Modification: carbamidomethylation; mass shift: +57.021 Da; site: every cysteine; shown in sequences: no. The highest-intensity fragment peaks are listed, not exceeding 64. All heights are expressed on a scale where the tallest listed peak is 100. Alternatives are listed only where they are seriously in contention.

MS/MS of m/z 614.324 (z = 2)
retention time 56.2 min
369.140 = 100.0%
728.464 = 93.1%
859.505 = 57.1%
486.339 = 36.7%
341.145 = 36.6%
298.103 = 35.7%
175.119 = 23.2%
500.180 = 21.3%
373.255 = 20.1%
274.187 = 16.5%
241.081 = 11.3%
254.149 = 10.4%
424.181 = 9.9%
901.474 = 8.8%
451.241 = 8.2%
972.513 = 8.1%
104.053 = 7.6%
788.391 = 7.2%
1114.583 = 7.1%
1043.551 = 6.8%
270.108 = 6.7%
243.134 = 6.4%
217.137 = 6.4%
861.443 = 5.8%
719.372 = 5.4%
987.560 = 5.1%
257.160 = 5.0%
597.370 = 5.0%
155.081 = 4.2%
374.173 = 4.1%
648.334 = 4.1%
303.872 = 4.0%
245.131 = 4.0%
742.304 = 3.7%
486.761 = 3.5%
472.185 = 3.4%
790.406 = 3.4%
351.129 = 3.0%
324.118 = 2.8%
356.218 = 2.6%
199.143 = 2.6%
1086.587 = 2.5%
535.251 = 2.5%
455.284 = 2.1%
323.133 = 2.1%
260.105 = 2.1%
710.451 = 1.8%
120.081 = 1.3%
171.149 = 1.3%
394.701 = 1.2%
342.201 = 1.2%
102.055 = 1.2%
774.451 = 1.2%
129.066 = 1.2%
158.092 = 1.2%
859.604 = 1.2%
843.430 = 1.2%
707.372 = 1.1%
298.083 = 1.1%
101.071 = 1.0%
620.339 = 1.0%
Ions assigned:
| m/z | ion |
|---|---|
| 175.119 | y1 +R |
| 274.187 | y2 +V |
| 373.255 | y3 +V |
| 486.339 | y4 +L |
| 728.464 | y6 +LE |
| 859.505 | y7 +M |
| 987.560 | y9 +GA |
| 241.081 | b2 +[Gln->pyro-Glu]-QE |
| 298.103 | b3 +G |
| 369.140 | b4 +A |
| 500.180 | b5 +M |
| 742.304 | b7 +LE |
| 158.092 | y1-NH3 |
| 257.160 | y2-NH3 |
| 597.370 | y5-H2O |
| 710.451 | y6-H2O |
| 351.129 | b4-H2O |
| 270.108 | a3 |
| 341.145 | a4 |
| 472.185 | a5 |
| 129.066 | int GA |
| 171.149 | int VV-CO |
| 199.143 | int VV |
| 217.137 | int ML-CO |
| 243.134 | int LE |
| 245.131 | int ML |
| 260.105 | int GAM |
| 342.201 | int ELV |
| 356.218 | int LEL |
| 374.173 | int MLE |
| 455.284 | int LELV |
| 101.071 | Imm-Q |
| 102.055 | Imm-E |
| 104.053 | Imm-M |
ID: [Gln->pyro-Glu]-QEGAMLELVVR
Reliability: 0.99
Modified residues: cyclisation to pyroglutamate on the N-terminus | Matched intensity: 82% | Bond coverage: 8 of 10 | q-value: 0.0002 | Protein: Obscurin (OBSCN, Q5VST9) | Observed mass: 1226.633 Da | Order taken from the database: Q1-E2, L6-E7

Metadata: The analysed material came from Homo sapiens. Conditions of this sample: material: right atrium biopsy; clinical group: mitral valve regurgitation; fraction: 11. The digest was prepared with trypsin. The fragmentation method was HCD, and the measurements were made on Q Exactive.